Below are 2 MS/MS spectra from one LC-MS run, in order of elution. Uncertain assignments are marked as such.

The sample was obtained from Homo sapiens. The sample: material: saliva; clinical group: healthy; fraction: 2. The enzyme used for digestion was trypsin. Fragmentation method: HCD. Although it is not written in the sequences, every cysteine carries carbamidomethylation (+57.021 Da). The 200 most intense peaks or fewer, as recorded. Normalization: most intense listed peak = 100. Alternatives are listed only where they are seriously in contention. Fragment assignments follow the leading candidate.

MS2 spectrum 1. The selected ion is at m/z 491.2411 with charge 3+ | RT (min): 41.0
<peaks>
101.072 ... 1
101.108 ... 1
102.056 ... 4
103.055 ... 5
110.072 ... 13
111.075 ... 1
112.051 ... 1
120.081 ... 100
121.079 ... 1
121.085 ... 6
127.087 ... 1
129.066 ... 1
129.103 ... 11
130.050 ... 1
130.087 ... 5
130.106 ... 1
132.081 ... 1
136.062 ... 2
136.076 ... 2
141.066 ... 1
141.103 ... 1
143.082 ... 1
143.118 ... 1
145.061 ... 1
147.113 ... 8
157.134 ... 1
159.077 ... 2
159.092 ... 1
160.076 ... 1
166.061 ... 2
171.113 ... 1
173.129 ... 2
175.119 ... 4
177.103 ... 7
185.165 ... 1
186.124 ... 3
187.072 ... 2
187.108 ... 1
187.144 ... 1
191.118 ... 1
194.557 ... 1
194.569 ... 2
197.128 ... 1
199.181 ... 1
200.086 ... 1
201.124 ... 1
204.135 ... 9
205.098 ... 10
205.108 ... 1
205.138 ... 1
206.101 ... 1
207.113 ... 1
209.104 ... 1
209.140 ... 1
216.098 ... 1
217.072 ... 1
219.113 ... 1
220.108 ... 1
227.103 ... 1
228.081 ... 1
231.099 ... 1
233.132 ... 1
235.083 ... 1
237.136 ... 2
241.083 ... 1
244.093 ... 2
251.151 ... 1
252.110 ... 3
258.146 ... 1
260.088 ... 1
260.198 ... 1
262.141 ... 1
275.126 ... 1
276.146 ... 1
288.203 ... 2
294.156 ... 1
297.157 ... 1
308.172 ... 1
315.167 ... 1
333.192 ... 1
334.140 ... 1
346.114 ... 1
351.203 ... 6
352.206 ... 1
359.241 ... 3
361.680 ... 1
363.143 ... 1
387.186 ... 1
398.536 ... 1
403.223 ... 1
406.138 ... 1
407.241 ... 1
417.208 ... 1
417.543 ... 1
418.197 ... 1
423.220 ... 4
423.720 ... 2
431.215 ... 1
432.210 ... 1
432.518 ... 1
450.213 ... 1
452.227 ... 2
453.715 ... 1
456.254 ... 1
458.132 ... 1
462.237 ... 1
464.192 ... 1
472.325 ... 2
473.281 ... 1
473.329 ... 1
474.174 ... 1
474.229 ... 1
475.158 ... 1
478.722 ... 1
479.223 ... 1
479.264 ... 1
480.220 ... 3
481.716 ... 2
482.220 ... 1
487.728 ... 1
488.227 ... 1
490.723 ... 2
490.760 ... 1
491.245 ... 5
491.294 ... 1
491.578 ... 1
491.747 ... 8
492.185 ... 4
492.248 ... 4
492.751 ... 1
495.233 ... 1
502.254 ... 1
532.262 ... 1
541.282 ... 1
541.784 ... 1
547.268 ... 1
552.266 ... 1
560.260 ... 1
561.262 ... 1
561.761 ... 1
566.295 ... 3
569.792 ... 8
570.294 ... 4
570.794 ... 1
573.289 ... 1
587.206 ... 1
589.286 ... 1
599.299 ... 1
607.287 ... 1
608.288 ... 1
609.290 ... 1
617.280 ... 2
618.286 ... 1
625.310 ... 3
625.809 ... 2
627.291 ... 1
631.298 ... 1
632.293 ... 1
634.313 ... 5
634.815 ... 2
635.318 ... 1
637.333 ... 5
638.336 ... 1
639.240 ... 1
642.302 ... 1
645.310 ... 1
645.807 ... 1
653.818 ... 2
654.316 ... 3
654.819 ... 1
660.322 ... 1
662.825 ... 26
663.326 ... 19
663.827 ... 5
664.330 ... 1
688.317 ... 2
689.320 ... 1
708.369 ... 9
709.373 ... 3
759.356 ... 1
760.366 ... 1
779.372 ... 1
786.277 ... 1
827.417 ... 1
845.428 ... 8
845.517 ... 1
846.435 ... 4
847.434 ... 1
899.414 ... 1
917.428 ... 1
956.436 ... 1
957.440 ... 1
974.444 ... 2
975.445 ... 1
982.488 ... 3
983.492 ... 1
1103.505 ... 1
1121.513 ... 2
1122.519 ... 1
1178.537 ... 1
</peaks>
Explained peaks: 147.113 (y1 +K) | 204.135 (y2 +G) | 351.203 (y3 +F) | 479.264 (y4 +Q) | 566.295 (y5 +S) | 637.333 (y6 +A) | 708.369 (y7 +A) | 845.428 (y8 +H) | 423.220 (y8^2) | 982.488 (y9 +H) | 541.282 (y10^2 +V) | 569.792 (y11^2 +G) | 634.313 (y12^2 +Q[+0.9840]) | 662.825 (y13^2 +G) | 205.098 (b2 +FG) | 334.140 (b3 +Q[+0.9840]) | 627.291 (b6 +GVH) | 418.197 (b8^2 +HA) | 453.715 (b9^2 +A) | 1121.513 (b11 +SQ) | 561.262 (b11^2) | 129.103 (y1-H2O) | 130.087 (y1-NH3) | 186.124 (y2-H2O) | 187.108 (y2-NH3) | 333.192 (y3-H2O) | 462.237 (y4-NH3) | 827.417 (y8-H2O) | 625.310 (y12-H2O^2) | 653.818 (y13-H2O^2) | 654.316 (y13-NH3^2) | 1103.505 (b11-H2O) | 177.103 (a2) | 599.299 (a6) | 491.245 (precursor^3) | 141.066 (internal AS-H2O) | 143.082 (internal AA) | 159.077 (internal AS) | 187.072 (internal GQ[+0.9840]) | 209.104 (internal HA) | 209.140 (internal VH-CO) | 216.098 (internal SQ) | 237.136 (internal VH) | 244.093 (internal GQ[+0.9840]G) | 275.126 (internal HH) | 294.156 (internal GVH) | 431.215 (internal GVHH) | 101.072 (Imm-Q) | 101.108 (Imm-K) | 110.072 (Imm-H) | 120.081 (Imm-F) | 111.075 (Imm-H isotope) | 121.085 (Imm-F isotope) | 130.106 (y1-H2O isotope) | 205.138 (y2 isotope) | 206.101 (b2 isotope) | 352.206 (y3 isotope) | 423.720 (y8^2 isotope) | 491.578 (precursor^3 isotope) | 541.784 (y10^2 isotope) | 561.761 (b11^2 isotope) | 570.294 (y11^2 isotope) | 570.794 (y11^2 2nd isotope) | 625.809 (y12-H2O^2 isotope) | 634.815 (y12^2 isotope) | 635.318 (y12^2 2nd isotope) | 638.336 (y6 isotope) | 654.819 (y13-NH3^2 isotope) | 663.326 (y13^2 isotope) | 663.827 (y13^2 2nd isotope) | 664.330 (y13^2 3rd isotope) | 709.373 (y7 isotope) | 846.435 (y8 isotope) | 847.434 (y8 2nd isotope) | 983.492 (y9 isotope) | 1122.519 (b11 isotope)
Call: FGQ[+0.9840]GVHHAASQFGK (confidence 99%)
Elemental formula: C66H94N20O19
Residues the ladder does not order: none

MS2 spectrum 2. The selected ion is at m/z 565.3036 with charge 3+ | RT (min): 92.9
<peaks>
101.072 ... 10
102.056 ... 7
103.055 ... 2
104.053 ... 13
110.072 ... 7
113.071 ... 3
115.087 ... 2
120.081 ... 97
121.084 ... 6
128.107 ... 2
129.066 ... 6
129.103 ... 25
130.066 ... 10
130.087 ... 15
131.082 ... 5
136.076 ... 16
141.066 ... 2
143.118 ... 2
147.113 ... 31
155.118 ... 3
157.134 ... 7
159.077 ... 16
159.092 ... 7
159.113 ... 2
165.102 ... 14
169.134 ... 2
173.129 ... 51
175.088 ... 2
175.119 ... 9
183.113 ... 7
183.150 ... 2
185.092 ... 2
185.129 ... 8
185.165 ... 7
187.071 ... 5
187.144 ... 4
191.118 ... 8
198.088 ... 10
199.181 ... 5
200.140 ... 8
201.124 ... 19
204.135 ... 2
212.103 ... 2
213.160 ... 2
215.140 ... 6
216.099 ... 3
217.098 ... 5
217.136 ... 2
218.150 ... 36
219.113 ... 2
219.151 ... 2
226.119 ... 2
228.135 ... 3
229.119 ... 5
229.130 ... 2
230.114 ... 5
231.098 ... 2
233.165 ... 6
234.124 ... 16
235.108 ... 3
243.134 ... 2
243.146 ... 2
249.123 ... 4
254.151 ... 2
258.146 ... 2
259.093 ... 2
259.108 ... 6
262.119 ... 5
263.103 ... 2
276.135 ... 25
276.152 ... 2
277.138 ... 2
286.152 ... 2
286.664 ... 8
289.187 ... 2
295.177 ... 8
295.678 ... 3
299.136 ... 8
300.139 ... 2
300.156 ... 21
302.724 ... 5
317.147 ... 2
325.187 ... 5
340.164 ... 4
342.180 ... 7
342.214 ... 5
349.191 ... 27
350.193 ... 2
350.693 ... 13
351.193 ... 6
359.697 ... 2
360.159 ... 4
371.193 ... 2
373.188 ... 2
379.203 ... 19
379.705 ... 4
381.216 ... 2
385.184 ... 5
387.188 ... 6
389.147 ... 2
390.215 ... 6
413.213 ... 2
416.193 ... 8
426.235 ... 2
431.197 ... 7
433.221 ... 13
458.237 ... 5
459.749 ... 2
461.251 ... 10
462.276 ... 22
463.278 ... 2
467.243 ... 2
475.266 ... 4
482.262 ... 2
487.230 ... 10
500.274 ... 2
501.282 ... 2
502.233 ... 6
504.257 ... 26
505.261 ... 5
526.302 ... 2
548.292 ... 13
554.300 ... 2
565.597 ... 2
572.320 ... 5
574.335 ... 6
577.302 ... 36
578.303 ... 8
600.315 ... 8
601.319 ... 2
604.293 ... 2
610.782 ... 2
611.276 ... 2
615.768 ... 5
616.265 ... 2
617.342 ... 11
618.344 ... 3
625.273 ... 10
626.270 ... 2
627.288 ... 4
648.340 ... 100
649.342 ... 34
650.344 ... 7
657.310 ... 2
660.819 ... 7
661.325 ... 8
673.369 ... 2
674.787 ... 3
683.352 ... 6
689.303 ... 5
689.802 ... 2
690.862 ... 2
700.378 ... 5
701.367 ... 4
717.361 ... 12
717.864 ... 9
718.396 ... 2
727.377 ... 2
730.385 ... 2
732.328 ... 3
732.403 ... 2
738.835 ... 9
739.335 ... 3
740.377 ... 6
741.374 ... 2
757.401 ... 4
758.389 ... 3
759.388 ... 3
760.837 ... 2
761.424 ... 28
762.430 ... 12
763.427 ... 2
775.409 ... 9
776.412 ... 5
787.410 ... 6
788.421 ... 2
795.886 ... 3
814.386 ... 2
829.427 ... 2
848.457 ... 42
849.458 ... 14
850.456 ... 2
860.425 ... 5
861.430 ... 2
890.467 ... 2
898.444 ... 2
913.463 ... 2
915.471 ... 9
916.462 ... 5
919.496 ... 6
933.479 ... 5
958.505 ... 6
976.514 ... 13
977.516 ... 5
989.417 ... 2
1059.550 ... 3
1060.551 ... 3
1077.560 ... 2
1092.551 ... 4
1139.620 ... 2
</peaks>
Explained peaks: 147.113 (y1 +K) | 218.150 (y2 +A) | 349.191 (y3 +M) | 462.276 (y4 +I) | 577.302 (y5 +D) | 648.340 (y6 +A) | 761.424 (y7 +L) | 381.216 (y7^2) | 848.457 (y8 +S) | 919.496 (y9 +A) | 976.514 (y10 +G) | 1077.560 (y11 +T) | 433.221 (b3 +FQ[+0.9840]R) | 504.257 (b4 +A) | 617.342 (b5 +I) | 718.396 (b6 +T) | 359.697 (b6^2) | 775.409 (b7 +G) | 933.479 (b9 +AS) | 467.243 (b9^2) | 129.103 (y1-H2O) | 130.087 (y1-NH3) | 200.140 (y2-H2O) | 201.124 (y2-NH3) | 958.505 (y10-H2O) | 1059.550 (y11-H2O) | 259.108 (b2-H2O) | 416.193 (b3-NH3) | 487.230 (b4-NH3) | 600.315 (b5-NH3) | 700.378 (b6-H2O) | 701.367 (b6-NH3) | 350.693 (b6-H2O^2) | 757.401 (b7-H2O) | 758.389 (b7-NH3) | 379.203 (b7-H2O^2) | 829.427 (b8-NH3) | 915.471 (b9-H2O) | 916.462 (b9-NH3) | 458.237 (b9-H2O^2) | 249.123 (a2) | 101.072 (internal GA-CO) | 129.066 (internal GA) | 131.082 (internal TG-CO) | 141.066 (internal TG-H2O) | 157.134 (internal AI-CO) | 159.077 (internal TG) | 185.129 (internal AI) | 187.071 (internal AD) | 187.144 (internal IT-CO) | 198.088 (internal GAS-H2O) | 212.103 (internal TGA-H2O) | 215.140 (internal IT) | 216.099 (internal GAS) | 229.119 (internal DI) | 230.114 (internal TGA) | 286.152 (internal Q[+0.9840]R) | 300.156 (internal LAD) | 317.147 (internal TGAS) | 360.159 (internal DIM) | 387.188 (internal SLAD) | 431.197 (internal ADIM) | 104.053 (Imm-M) | 120.081 (Imm-F) | 121.084 (Imm-F isotope) | 219.151 (y2 isotope) | 350.193 (y3 isotope) | 351.193 (b6-H2O^2 isotope) | 379.705 (b7-H2O^2 isotope) | 463.278 (y4 isotope) | 505.261 (b4 isotope) | 578.303 (y5 isotope) | 601.319 (b5-NH3 isotope) | 618.344 (b5 isotope) | 649.342 (y6 isotope) | 650.344 (y6 2nd isotope) | 759.388 (b7-NH3 isotope) | 762.430 (y7 isotope) | 763.427 (y7 2nd isotope) | 776.412 (b7 isotope) | 849.458 (y8 isotope) | 850.456 (y8 2nd isotope) | 977.516 (y10 isotope) | 1060.551 (y11-H2O isotope)
Call: FQ[+0.9840]RAITGASLADIMAK (confidence 55%) or FQR[+0.9840]AITGASLADIMAK (confidence 45%)
The doubt is over which residue is modified.